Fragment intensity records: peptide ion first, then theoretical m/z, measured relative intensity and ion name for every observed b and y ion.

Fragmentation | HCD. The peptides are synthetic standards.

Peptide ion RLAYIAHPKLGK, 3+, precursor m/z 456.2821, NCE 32
[147.113, 22] = y_1,[204.134, 19] = y_2,[271.687, 9] = y_5++,[317.218, 35] = y_3,[340.216, 7] = y_6++
[341.230, 11] = b_3,[413.240, 10] = b_7++,[445.313, 11] = y_4,[461.767, 2] = b_8++,[504.293, 53] = b_4
[525.814, 10] = b_9++,[542.366, 69] = y_5,[610.867, 5] = b_11++,[617.377, 34] = b_5,[679.425, 5] = y_6
[688.414, 100] = b_6,[750.462, 9] = y_7,[825.473, 24] = b_7

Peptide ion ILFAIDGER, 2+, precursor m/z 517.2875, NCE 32
[175.119, 6] = y_1,[227.175, 29] = b_2,[361.183, 30] = y_3,[374.244, 5] = b_3,[404.203, 2] = y_7++
[445.281, 2] = b_4,[476.210, 13] = y_4,[589.294, 25] = y_5,[660.331, 36] = y_6,[807.400, 100] = y_7
[920.484, 14] = y_8

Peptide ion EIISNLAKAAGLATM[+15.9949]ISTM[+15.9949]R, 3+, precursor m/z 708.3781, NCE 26
[175.119, 13] = y_1,[243.134, 66] = b_2,[312.163, 3] = y_5++,[322.154, 7] = y_2,[356.218, 14] = b_3
[385.680, 24] = y_6++,[423.202, 31] = y_3,[436.204, 56] = y_7++,[443.250, 4] = b_4,[470.777, 8] = b_9++
[471.723, 18] = y_8++,[506.295, 3] = b_10++,[510.234, 100] = y_4,[528.265, 7] = y_9++,[534.806, 14] = b_11++
[556.776, 3] = y_10++,[557.293, 11] = b_5,[591.348, 23] = b_12++,[592.294, 3] = y_11++,[623.318, 75] = y_5
[626.867, 14] = b_13++,[670.377, 13] = b_6,[691.860, 15] = y_13++,[727.379, 25] = y_14++,[741.414, 4] = b_7
[750.908, 8] = b_15++,[770.354, 54] = y_6,[783.921, 13] = y_15++,[840.942, 27] = y_16++,[850.966, 4] = b_17++
[871.401, 87] = y_7,[884.458, 90] = y_17++,[940.546, 10] = b_9,[941.000, 97] = y_18++,[942.438, 58] = y_8
[1011.583, 23] = b_10,[1055.522, 3] = y_9,[1068.605, 34] = b_11,[1112.544, 18] = y_10,[1181.689, 20] = b_12
[1252.726, 14] = b_13

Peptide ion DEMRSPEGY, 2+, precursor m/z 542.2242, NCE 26
[182.081, 60] = y_1,[239.103, 76] = y_2,[245.077, 32] = b_2,[310.129, 1] = b_5++,[358.655, 2] = b_6++
[368.145, 2] = y_3,[376.117, 1] = b_3,[420.189, 1] = y_7++,[423.177, 4] = b_7++,[451.687, 6] = b_8++
[465.198, 10] = y_4,[532.218, 16] = b_4,[552.230, 9] = y_5,[619.250, 20] = b_5,[708.331, 21] = y_6
[716.303, 2] = b_6,[839.372, 51] = y_7,[845.346, 100] = b_7,[902.367, 63] = b_8

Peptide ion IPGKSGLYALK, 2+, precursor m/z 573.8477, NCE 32
[147.113, 11] = y_1,[211.144, 4] = b_2,[260.197, 5] = y_2,[331.234, 2] = y_3,[396.261, 1] = b_4
[440.269, 4] = y_8++,[444.253, 2] = b_9++,[468.779, 5] = y_9++,[494.297, 2] = y_4,[517.306, 100] = y_10++
[540.314, 2] = b_6,[664.403, 4] = y_6,[751.435, 14] = y_7,[879.530, 3] = y_8,[887.499, 8] = b_9
[936.551, 17] = y_9,[1000.583, 2] = b_10,[1033.604, 8] = y_10

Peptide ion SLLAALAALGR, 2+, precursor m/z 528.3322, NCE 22
[175.119, 4] = y_1,[201.123, 65] = b_2,[232.140, 25] = y_2,[314.207, 60] = b_3,[336.214, 2] = y_7++
[345.224, 23] = y_3,[371.732, 1] = y_8++,[385.245, 38] = b_4,[416.262, 61] = y_4,[428.274, 54] = y_9++
[456.282, 40] = b_5,[484.816, 2] = y_10++,[487.299, 91] = y_5,[569.366, 28] = b_6,[600.383, 73] = y_6
[640.403, 22] = b_7,[671.420, 89] = y_7,[711.440, 13] = b_8,[742.457, 100] = y_8,[824.524, 8] = b_9
[855.541, 66] = y_9,[881.545, 2] = b_10

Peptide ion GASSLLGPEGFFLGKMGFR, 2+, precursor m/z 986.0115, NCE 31
[129.066, 5] = b_2,[175.119, 10] = y_1,[216.098, 6] = b_3,[303.130, 8] = b_4,[322.187, 3] = y_2
[379.209, 11] = y_3,[416.214, 16] = b_5,[510.249, 13] = y_4,[529.298, 4] = b_6,[580.308, 6] = y_10++
[586.320, 3] = b_7,[638.344, 6] = y_5,[693.355, 21] = y_12++,[695.366, 27] = y_6,[721.866, 42] = y_13++
[778.408, 21] = y_14++,[808.450, 13] = y_7,[834.950, 5] = y_15++,[921.982, 4] = y_17++,[955.518, 18] = y_8
[957.501, 3] = y_18++,[1102.587, 8] = y_9,[1159.608, 25] = y_10,[1288.651, 6] = y_11,[1385.703, 56] = y_12
[1442.725, 100] = y_13,[1555.809, 28] = y_14,[1592.814, 2] = b_16